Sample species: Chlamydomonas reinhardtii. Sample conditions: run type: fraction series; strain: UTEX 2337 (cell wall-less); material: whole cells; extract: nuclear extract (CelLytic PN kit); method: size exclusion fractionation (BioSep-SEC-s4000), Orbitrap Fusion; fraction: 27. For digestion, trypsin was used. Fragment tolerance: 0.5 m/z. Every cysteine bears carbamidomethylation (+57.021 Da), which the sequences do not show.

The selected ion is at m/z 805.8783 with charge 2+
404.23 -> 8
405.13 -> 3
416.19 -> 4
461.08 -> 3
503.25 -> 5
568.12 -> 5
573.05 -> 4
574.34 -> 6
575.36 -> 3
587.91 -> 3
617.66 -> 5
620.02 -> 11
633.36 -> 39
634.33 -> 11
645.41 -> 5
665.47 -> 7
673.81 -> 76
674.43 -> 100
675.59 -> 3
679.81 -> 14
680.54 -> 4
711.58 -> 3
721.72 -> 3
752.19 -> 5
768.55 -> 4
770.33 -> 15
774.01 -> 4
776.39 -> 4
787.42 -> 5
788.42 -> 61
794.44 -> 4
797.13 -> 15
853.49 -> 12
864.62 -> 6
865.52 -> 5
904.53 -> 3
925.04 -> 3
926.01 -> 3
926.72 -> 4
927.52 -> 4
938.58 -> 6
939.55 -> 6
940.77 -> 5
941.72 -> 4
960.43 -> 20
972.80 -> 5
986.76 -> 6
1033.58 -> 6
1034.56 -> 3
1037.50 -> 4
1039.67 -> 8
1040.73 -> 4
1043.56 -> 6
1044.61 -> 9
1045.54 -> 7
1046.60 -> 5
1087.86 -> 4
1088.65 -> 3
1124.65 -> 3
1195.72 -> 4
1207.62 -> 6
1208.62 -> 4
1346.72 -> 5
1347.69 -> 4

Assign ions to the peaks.
404.23: y4 | 503.25: y5 | 574.34: y6 | 645.41: y7 | 776.39: y8 | 904.53: y9 | 1033.58: y10 | 1346.72: y13 | 673.81: y13^2+ | 1037.50: b9 | 1207.62: b11 | 797.13: p-18^2+ | 405.13: y4 M+1 | 575.36: y6 M+1 | 1034.56: y10 M+1 | 1208.62: b11 M+1

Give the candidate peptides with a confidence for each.
YTPSEEQMAAVSAAR (prob. 0.99)

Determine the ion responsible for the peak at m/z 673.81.
You are looking at y13^2+ at m/z 673.81, which corresponds to the last 13 residues (PSEEQMAAVSAAR), charge 2+.